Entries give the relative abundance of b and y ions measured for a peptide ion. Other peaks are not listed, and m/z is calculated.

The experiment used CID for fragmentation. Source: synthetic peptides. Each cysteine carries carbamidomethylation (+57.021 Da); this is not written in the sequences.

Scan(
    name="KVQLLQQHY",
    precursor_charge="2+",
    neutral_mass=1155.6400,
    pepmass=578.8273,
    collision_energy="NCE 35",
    mass_to_charge=np.array([182.081,228.171,319.140,344.674,355.732,356.229,419.761,447.199,465.246,469.313,488.290,514.780,582.397,688.341,710.456,801.425,838.515,929.484,975.573,1028.552]),
    int=np.array([14,8,24,1,5,7,1,11,13,11,100,5,3,32,16,32,38,28,7,28]),
    label=["y1","b2","y2","y5^2","b6^2","b3","b7^2","y3","y7^2","b4","b8^2","y8^2","b5","y5","b6","y6","b7","y7","b8","y8"]
)

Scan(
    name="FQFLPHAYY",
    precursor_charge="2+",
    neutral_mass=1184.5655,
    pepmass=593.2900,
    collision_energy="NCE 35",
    mass_to_charge=np.array([182.081,276.134,277.124,345.145,416.182,421.221,423.203,502.753,519.756,536.287,553.241,633.340,650.293,763.377,770.398,841.436,910.446,1004.499]),
    int=np.array([4,58,10,6,2,3,26,18,5,18,4,2,55,28,4,7,100,14]),
    label=["y1","b2","y4^2","y2","y3","b7^2","b3","b8^2","y8^2","b4","y4","b5","y5","y6","b6","b7","y7","b8"]
)

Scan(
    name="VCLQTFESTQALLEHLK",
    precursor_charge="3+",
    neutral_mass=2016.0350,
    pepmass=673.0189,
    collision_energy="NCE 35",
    mass_to_charge=np.array([260.106,373.190,397.256,501.249,526.298,570.325,602.297,634.846,639.382,708.380,749.365,752.466,758.904,823.504,879.475,951.562,959.491]),
    int=np.array([9,3,1,2,4,1,2,5,3,6,2,2,17,28,100,2,14]),
    label=["b2","b3","y3","b4","y4","y10^2","b5","y11^2","y5","y12^2","b6","y6","y13^2","y7","y15^2","y8","y16^2"]
)

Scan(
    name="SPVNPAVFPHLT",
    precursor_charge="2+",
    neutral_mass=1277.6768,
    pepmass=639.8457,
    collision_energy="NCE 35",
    mass_to_charge=np.array([233.150,284.160,370.208,398.203,441.248,467.261,495.256,498.269,523.775,547.803,566.293,580.317,596.330,614.330,665.362,713.398,784.435,812.430,881.488,909.483,995.531,1046.542,1094.599]),
    int=np.array([2,10,15,33,11,28,5,7,81,4,14,97,12,65,34,11,8,20,100,3,26,5,5]),
    label=["y2","b3","y3","b4","y8^2","y4","b5","y9^2","b10^2","y10^2","b6","b11^2","y11^2","y5","b7","y6","y7","b8","y8","b9","y9","b10","y10"]
)

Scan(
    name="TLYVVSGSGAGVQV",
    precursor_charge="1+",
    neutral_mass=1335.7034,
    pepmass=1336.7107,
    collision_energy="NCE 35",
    mass_to_charge=np.array([477.271,530.293,576.339,617.325,663.371,674.347,761.379,807.425,860.447,864.446,935.483,959.516,992.505,1091.573,1122.579,1219.632]),
    int=np.array([1,3,3,3,2,9,20,6,12,5,25,6,27,100,9,40]),
    label=["b4","y6","b5","y7","b6","y8","y9","b8","y10","b9","b10","y11","b11","b12","y12","b13"]
)

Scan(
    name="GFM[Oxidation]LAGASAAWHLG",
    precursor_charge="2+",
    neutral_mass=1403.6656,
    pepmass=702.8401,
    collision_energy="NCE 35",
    mass_to_charge=np.array([326.182,352.133,371.188,435.217,465.217,512.262,527.277,536.254,583.299,593.275,600.795,608.782,654.336,664.312,665.324,674.329,741.368,751.344,822.381,869.426,893.419,940.464,1053.548,1079.498,1200.583,1216.557]),
    int=np.array([22,4,1,2,3,39,4,41,47,4,17,72,8,41,59,26,33,1,20,100,17,1,1,24,2,7]),
    label=["y3","b3","y7^2","y9^2","b4","y4","y11^2","b5","y5","b6","y12^2","b12^2","y6","b7","b13^2","y13^2","y7","b8","b9","y9","b10","y10","y11","b11","y12","b12"]
)

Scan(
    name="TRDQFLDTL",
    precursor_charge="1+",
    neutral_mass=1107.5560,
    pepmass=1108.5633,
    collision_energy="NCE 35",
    mass_to_charge=np.array([373.183,501.242,648.310,761.394,876.421,977.469]),
    int=np.array([4,1,1,3,100,3]),
    label=["b3","b4","b5","b6","b7","b8"]
)

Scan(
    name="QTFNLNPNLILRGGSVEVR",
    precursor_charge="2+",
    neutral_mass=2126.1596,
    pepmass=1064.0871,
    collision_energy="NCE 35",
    mass_to_charge=np.array([646.352,703.373,705.415,762.436,818.978,929.448,949.534,972.559,977.031,1000.058,1042.532,1409.822,1424.801,1853.987,1953.055]),
    int=np.array([8,58,42,25,25,8,33,8,17,33,42,17,25,100,25]),
    label=["y6","y7","y13^2","y14^2","y15^2","b8","y17^2","y9","b18^2","y18^2","b9","y13","b12","b17","b18"]
)

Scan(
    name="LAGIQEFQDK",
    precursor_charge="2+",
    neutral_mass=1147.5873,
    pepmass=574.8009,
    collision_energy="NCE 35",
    mass_to_charge=np.array([185.128,242.150,262.140,355.234,390.198,397.688,454.230,483.293,518.259,537.267,612.335,666.309,759.404,794.368,887.462,907.452,964.473,1002.489,1035.510]),
    int=np.array([11,16,6,14,7,7,3,20,18,20,6,35,5,100,6,7,84,6,9]),
    label=["b2","b3","y2","b4","y3","y6^2","y7^2","b5","y9^2","y4","b6","y5","b7","y6","b8","y7","y8","b9","y9"]
)

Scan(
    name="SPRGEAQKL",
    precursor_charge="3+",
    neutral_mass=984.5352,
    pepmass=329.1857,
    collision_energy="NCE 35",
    mass_to_charge=np.array([132.102,171.100,185.092,194.631,199.611,230.150,260.197,264.132,294.671,299.651,323.182,341.193,363.680,388.255,398.215,401.233,427.728,449.759,459.293,527.257,598.294,726.353]),
    int=np.array([6,1,3,1,1,12,6,33,15,8,72,1,2,14,2,40,15,100,28,7,2,1]),
    label=["y1","b3^2","b2","y3^2","b4^2","y4^2","y2","b5^2","y5^2","b6^2","y6^2","b3","b7^2","y3","b4","y7^2","b8^2","y8^2","y4","b5","b6","b7"]
)

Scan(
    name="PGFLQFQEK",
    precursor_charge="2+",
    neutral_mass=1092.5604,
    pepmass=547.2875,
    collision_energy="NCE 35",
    mass_to_charge=np.array([155.081,276.155,302.150,396.716,404.214,415.234,470.250,498.761,543.293,551.282,679.341,690.361,792.425,818.420,939.493,947.462,996.515]),
    int=np.array([5,23,65,2,15,34,9,18,3,24,100,17,90,17,63,30,69]),
    label=["b2","y2","b3","y6^2","y3","b4","y7^2","y8^2","b5","y4","y5","b6","y6","b7","y7","b8","y8"]
)

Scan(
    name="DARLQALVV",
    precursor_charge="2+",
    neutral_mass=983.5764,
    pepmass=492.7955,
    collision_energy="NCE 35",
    mass_to_charge=np.array([217.155,384.722,401.276,434.256,584.315,655.352,768.436,867.505]),
    int=np.array([7,10,2,100,3,2,19,7]),
    label=["y2","b7^2","y4","b8^2","b5","b6","b7","b8"]
)